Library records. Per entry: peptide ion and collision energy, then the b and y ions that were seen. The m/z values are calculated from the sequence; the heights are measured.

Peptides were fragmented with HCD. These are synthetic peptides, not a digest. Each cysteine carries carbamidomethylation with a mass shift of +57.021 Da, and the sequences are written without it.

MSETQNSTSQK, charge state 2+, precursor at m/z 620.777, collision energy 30
893.432 (100) [y8]
1109.507 (91) [y10]
664.326 (88) [y6]
1022.475 (51) [y9]
792.385 (45) [y7]
219.080 (24) [b2]
362.203 (16) [y3]
550.283 (15) [y5]
147.113 (13) [y1]
348.122 (13) [b3]

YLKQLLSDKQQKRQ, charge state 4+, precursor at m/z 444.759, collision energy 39
509.275 (100) [y8 2+]
687.390 (100) [y5]
559.331 (90) [y4]
408.246 (86) [y6 2+]
431.272 (55) [y3]
533.308 (55) [b4]
303.178 (52) [y2]
465.759 (28) [y7 2+]
565.817 (28) [y9 2+]
815.485 (24) [y6]
1017.544 (21) [y8]
277.155 (17) [b2]
646.392 (14) [b5]
147.076 (10) [y1]
405.250 (10) [b3]
622.359 (10) [y10 2+]
930.512 (10) [y7]
686.389 (7) [y11 2+]
1130.628 (7) [y9]
344.198 (3) [y5 2+]

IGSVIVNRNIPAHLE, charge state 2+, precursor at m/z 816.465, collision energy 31
686.396 (100) [b13 2+]
1066.637 (93) [b10]
566.293 (82) [y5]
1234.727 (72) [b12]
398.203 (50) [y3]
742.938 (38) [b14 2+]
1162.633 (25) [y10]
357.213 (20) [b4]
1063.564 (18) [y9]
953.553 (16) [b9]
258.145 (13) [b3]
1275.717 (13) [y11]
759.923 (10) [y14 2+]
261.145 (9) [y2]
470.297 (8) [b5]
731.412 (8) [y13 2+]
638.362 (7) [y11 2+]
469.241 (6) [y4]
477.280 (6) [b9 2+]
533.822 (6) [b10 2+]
171.113 (5) [b2]
1371.786 (5) [b13]
148.060 (4) [y1]
582.348 (4) [b11 2+]
617.867 (4) [b12 2+]
679.377 (4) [y6]
839.510 (4) [b8]
949.521 (4) [y8]
581.820 (3) [y10 2+]
687.896 (3) [y12 2+]
569.366 (2) [b6]
1374.785 (1) [y12]
1518.839 (1) [y14]

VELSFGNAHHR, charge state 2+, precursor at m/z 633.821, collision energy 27
634.317 (100) [y5]
519.765 (28) [y9 2+]
229.118 (20) [b2]
925.439 (16) [y8]
691.338 (14) [y6]
520.274 (12) [y4]
463.223 (10) [y8 2+]
838.407 (10) [y7]
1038.523 (9) [y9]
312.178 (7) [y2]
584.286 (7) [y10 2+]
175.119 (6) [y1]
342.202 (4) [b3]
449.237 (4) [y3]
419.707 (3) [y7 2+]
955.463 (3) [b9]
1092.522 (3) [b10]
429.234 (2) [b4]
633.324 (2) [b6]

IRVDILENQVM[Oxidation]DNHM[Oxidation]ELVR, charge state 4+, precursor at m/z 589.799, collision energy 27
597.372 (100) [b5]
588.760 (61) [y9 2+]
638.295 (61) [y10 2+]
710.456 (59) [b6]
759.345 (39) [y12 2+]
839.499 (30) [b7]
484.288 (26) [b4]
823.867 (19) [y13 2+]
702.324 (13) [y11 2+]
541.304 (11) [b9 2+]
515.243 (9) [y8 2+]
175.119 (6) [y1]
420.253 (6) [b7 2+]
457.729 (6) [y7 2+]
477.274 (6) [b8 2+]
953.541 (6) [b8]
355.732 (5) [b6 2+]
590.838 (5) [b10 2+]
506.566 (4) [y12 3+]
663.349 (4) [y5]
1081.600 (4) [b9]
425.866 (3) [y10 3+]
516.314 (3) [y4]
800.408 (3) [y6]
1029.478 (3) [y8]
1176.514 (3) [y9]
242.648 (2) [b4 2+]
270.192 (2) [b2]
274.187 (2) [y2]
299.190 (2) [b5 2+]
387.271 (2) [y3]
468.552 (2) [y11 3+]
778.891 (2) [b13 2+]
880.409 (2) [y14 2+]
400.708 (1) [y6 2+]
549.580 (1) [y13 3+]
565.282 (1) [b14 3+]
587.275 (1) [y14 3+]
847.420 (1) [b14 2+]
914.451 (1) [y7]

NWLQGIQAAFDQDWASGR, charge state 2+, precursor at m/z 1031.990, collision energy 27
301.130 (100) [b2]
414.214 (95) [b3]
1351.603 (87) [y12]
1521.708 (70) [y14]
1152.507 (69) [y10]
1223.544 (69) [y11]
1081.470 (56) [y9]
934.401 (38) [y8]
576.289 (37) [y5]
1649.767 (30) [y15]
819.374 (29) [y7]
319.172 (28) [y3]
390.210 (28) [y4]
599.294 (28) [b5]
712.378 (27) [b6]
542.272 (17) [b4]
691.316 (17) [y6]
881.929 (17) [y16 2+]
911.473 (15) [b8]
1464.687 (15) [y13]
232.140 (14) [y2]
825.387 (13) [y15 2+]
1762.851 (10) [y16]
840.436 (9) [b7]
982.510 (8) [b9]
175.119 (5) [y1]
974.969 (4) [y17 2+]
1129.579 (3) [b10]
676.305 (2) [y12 2+]

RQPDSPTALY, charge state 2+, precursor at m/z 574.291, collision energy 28
853.416 (100) [b8]
966.500 (29) [b9]
182.081 (24) [y1]
295.165 (21) [y2]
427.212 (19) [b8 2+]
782.379 (16) [b7]
483.754 (11) [b9 2+]
564.303 (9) [y5]
584.279 (9) [b5]
391.693 (8) [b7 2+]
497.247 (5) [b4]
285.167 (4) [b2]
651.335 (4) [y6]
382.220 (3) [b3]
341.169 (2) [b6 2+]
467.250 (1) [y4]

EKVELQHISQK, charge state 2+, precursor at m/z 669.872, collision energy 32
1081.600 (100) [y9]
982.532 (82) [y8]
362.203 (68) [y3]
357.213 (58) [b3]
612.346 (51) [y5]
853.489 (49) [y7]
258.145 (47) [b2]
740.405 (33) [y6]
147.113 (29) [y1]
475.287 (29) [y4]
541.304 (23) [y9 2+]
977.541 (20) [b8]
605.351 (19) [y10 2+]
864.457 (18) [b7]
275.171 (8) [y2]
486.256 (8) [b4]
1064.573 (8) [b9]
596.820 (6) [b10 2+]
727.398 (6) [b6]
1192.632 (6) [b10]

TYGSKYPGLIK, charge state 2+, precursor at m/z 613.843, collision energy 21
481.787 (100) [y9 2+]
962.567 (59) [y9]
265.118 (37) [b2]
147.113 (32) [y1]
563.319 (31) [y10 2+]
690.419 (31) [y6]
1080.572 (29) [b10]
527.355 (26) [y5]
967.488 (25) [b9]
260.197 (18) [y2]
700.330 (15) [b6]
537.267 (13) [b5]
322.140 (11) [b3]
409.172 (9) [b4]
818.513 (9) [y7]
905.545 (9) [y8]
484.248 (8) [b9 2+]
540.790 (5) [b10 2+]
453.276 (4) [y8 2+]
430.302 (2) [y4]
854.404 (2) [b8]
373.281 (1) [y3]
409.760 (1) [y7 2+]

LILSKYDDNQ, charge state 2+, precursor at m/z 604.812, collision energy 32
982.448 (100) [y8]
227.175 (83) [b2]
869.364 (43) [y7]
147.076 (25) [y1]
782.332 (16) [y6]
654.237 (10) [y5]
340.259 (7) [b3]
261.119 (6) [y2]
1095.532 (6) [y9]
1062.547 (5) [b9]
718.450 (4) [b6]
427.292 (3) [b4]
833.477 (3) [b7]
376.146 (2) [y3]
491.173 (2) [y4]
555.386 (2) [b5]